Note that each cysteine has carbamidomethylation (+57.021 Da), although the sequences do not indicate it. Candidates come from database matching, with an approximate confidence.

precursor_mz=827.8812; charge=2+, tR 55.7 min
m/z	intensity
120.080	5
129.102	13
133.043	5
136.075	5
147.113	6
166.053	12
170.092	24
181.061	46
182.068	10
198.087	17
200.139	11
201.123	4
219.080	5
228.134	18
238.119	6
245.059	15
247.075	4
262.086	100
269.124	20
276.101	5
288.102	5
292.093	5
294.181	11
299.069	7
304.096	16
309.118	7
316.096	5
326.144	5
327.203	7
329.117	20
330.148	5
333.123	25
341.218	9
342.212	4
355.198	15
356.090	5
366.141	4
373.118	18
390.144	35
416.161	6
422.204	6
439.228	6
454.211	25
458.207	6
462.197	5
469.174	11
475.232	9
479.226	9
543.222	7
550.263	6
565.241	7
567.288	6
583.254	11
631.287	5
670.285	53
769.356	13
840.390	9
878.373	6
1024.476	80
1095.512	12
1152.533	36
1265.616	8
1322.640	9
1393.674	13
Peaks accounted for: 120.080 (Imm-F), 129.102 (y1-H2O), 133.043 (Imm-C(cam)), 147.113 (y1), 198.087 (b2-CH4SO), 219.080 (internal M(+15.99)A), 228.134 (internal GLG), 245.059 (b2-NH3), 262.086 (b2), 269.124 (b3-CH4SO), 276.101 (internal M(+15.99)AG), 294.181 (y2), 316.096 (b3-NH3), 326.144 (b4-CH4SO), 333.123 (b3), 355.198 (internal PSAV), 373.118 (b4-NH3), 390.144 (b4), 439.228 (b5-CH4SO), 454.211 (y3), 543.222 (b6-NH3), 565.241 (y4-H2O), 567.288 (b7-CH4SO), 583.254 (y4), 631.287 (b7), 670.285 (y5), 769.356 (y6), 840.390 (y7), 1024.476 (y9), 1095.512 (y10), 1152.533 (y11), 1265.616 (y12), 1322.640 (y13), 1393.674 (y14)
ID: NM(+15.99)AGLGAPSAVSECFK
Certainty: 99%
Molecular formula: C69H111N19O24S2 | Calculated mass: 1653.7491 Da | Explained intensity: 69% | Bond coverage: 13 of 15 | Protein match: Myomesin-1 (MYOM1, P52179) | Protein's organism: Homo sapiens | Precursor neutral mass: 1653.748 Da | Order not fixed by the main ion series: N1-M2, P8-S9

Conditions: The sample was sourced from Homo sapiens. Conditions of this sample: clinical group: histologically normal; time: adult; material: heart; extract: basic reversed-phase peptide fractionation; method: basic reversed-phase fractionation, LTQ Orbitrap Elite; fraction: 09. Fragmentation technique: HCD.